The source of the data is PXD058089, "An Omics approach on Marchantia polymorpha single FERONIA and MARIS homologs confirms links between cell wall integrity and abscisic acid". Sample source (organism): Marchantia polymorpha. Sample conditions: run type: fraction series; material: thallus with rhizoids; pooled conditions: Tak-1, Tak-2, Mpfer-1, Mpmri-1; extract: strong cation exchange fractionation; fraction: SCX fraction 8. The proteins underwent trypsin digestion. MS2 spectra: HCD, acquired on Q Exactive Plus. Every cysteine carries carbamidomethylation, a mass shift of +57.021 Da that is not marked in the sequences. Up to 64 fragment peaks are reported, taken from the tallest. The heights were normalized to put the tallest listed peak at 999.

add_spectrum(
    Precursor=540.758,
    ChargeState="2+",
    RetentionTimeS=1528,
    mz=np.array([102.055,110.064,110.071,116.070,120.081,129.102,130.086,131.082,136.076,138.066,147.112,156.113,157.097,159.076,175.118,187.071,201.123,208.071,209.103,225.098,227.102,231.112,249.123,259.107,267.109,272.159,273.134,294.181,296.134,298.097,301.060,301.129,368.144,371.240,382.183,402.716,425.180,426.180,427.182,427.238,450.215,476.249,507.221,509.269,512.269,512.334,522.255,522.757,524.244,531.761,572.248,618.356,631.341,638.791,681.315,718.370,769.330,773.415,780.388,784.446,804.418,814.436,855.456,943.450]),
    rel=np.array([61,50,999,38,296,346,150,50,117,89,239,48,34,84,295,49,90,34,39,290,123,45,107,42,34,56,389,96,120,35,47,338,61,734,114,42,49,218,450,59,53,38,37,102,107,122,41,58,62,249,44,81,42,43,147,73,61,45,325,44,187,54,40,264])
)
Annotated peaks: 147.112 is y1 +K; 294.181 is y2 +F; 509.269 is y5 +GGT; 681.315 is y7 +GD; 780.388 is y8 +V; 943.450 is y9 +Y; 301.129 is b2 +HY; 572.248 is b5 +VGD; 129.102 is y1-H2O; 130.086 is y1-NH3; 382.183 is b3-H2O; 769.330 is b8-H2O; 273.134 is a2; 131.082 is int GT-CO; 157.097 is int VG; 159.076 is int GT; 231.112 is int TF-H2O; 249.123 is int TF; 110.071 is Imm-H; 120.081 is Imm-F; 136.076 is Imm-Y
Candidate sequences:
#1 HYVGDGGTFK - 0.99
Mods: none | Intensity explained: 49% | From protein: beta-glucosidase (AXG93_725s1160, A0A176WE76) | Residues: 244-253